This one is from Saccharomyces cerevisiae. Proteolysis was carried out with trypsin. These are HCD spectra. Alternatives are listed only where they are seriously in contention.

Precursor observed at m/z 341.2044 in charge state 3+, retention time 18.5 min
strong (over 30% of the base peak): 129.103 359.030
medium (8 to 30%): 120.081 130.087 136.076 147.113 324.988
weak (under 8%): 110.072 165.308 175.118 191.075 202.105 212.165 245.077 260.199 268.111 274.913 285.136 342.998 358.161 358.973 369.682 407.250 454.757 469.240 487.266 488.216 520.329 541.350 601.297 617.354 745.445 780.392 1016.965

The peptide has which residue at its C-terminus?
Lysine, symbol K.

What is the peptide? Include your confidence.
LYKDEIIK
P(correct): 0.99

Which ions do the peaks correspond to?
147.113 y_1; 260.199 y_2; 617.354 y_5; 745.445 y_6; 454.757 y_7^2+; 129.103 y_1-H2O; 130.087 y_1-NH3; 358.161 internal DEI; 136.076 Y immonium

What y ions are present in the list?
y1, y2, y5, y6 and y7.

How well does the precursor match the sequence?
m/z (calc) = 341.2025; error = +5.7 ppm.